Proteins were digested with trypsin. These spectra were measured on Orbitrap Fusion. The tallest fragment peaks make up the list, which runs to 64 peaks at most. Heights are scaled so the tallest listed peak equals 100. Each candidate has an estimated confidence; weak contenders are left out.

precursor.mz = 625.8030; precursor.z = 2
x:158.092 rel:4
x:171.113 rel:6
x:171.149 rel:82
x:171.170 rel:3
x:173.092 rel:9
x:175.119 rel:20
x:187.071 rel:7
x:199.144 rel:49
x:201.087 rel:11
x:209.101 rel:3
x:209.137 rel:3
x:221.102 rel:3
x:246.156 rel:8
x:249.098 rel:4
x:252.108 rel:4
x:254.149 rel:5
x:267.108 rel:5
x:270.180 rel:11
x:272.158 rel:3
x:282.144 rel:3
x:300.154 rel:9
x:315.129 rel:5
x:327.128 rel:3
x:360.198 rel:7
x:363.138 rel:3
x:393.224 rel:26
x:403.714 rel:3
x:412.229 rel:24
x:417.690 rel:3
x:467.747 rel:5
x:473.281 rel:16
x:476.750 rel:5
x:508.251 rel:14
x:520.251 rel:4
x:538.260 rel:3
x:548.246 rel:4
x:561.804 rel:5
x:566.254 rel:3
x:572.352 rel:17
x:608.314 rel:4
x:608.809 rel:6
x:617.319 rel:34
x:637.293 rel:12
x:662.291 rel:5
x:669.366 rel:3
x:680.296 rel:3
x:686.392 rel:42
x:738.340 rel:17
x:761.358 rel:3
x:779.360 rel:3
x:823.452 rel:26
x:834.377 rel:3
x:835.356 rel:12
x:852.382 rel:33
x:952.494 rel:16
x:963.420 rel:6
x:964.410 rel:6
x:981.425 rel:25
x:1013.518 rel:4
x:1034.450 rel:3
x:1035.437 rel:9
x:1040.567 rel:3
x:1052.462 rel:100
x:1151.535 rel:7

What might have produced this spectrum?
VVAENTEDFAR, probability 99%

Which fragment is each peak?
158.092 is y1-NH3 | 171.113 is VA internal | 171.149 is a2 | 173.092 is AE-CO internal | 175.119 is y1 | 199.144 is b2 | 201.087 is AE internal | 246.156 is y2 | 270.180 is b3 | 315.129 is AEN internal | 393.224 is y3 | 417.690 is y7-H2O(2+) | 508.251 is y4 | 637.293 is y5 | 738.340 is y6 | 834.377 is y7-H2O | 835.356 is y7-NH3 | 852.382 is y7 | 963.420 is y8-H2O | 981.425 is y8 | 1034.450 is y9-H2O | 1035.437 is y9-NH3 | 1052.462 is y9 | 1151.535 is y10
Likely co-fragmented peptide: EGIEHNVLNAR [z=2] - 187.071 is b2 | 300.154 is b3 | 360.198 is y3 | 473.281 is y4 | 566.254 is b5 | 572.352 is y5 | 680.296 is b6 | 686.392 is y6 | 823.452 is y7 | 952.494 is y8